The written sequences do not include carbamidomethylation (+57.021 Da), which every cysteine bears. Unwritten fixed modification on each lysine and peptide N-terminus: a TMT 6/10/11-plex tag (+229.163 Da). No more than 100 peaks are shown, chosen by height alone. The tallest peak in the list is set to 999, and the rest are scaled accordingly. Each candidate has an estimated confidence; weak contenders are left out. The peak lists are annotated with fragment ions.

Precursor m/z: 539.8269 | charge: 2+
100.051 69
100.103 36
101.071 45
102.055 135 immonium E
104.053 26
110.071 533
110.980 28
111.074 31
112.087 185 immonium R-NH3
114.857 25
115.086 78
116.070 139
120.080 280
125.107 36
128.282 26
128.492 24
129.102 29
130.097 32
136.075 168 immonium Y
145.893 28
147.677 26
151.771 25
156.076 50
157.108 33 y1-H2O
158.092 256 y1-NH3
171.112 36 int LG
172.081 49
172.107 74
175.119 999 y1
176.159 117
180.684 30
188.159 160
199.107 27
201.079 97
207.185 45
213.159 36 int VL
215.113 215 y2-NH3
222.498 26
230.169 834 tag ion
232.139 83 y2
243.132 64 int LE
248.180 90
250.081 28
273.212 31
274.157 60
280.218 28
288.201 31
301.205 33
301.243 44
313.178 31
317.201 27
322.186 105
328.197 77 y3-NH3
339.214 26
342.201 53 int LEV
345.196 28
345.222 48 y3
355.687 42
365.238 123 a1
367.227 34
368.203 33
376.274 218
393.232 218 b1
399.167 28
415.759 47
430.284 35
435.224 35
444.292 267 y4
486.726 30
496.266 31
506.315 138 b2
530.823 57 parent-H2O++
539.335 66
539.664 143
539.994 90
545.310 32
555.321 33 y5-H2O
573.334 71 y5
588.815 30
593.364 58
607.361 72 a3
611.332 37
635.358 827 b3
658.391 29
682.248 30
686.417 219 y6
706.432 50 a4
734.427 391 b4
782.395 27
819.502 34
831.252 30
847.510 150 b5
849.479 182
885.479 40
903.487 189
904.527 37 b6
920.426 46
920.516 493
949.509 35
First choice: YLEVLGR
Conf.: 99%
PTMs: only the fixed ones | Calculated mass: 1077.6385 Da | Precursor mass error: +0.7 ppm | Matched intensity: 55% | Bond coverage: 6 of 6 | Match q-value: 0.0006 | Species: Nematostella vectensis | Neutral mass: 1077.639 Da | Residues the ladder does not order: none

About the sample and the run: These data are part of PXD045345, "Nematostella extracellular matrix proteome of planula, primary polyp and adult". Sample species: Nematostella vectensis. Conditions of this sample: material: decellularized mesoglea (extracellular matrix). The proteins had been digested by trypsin. MS used: Q Exactive.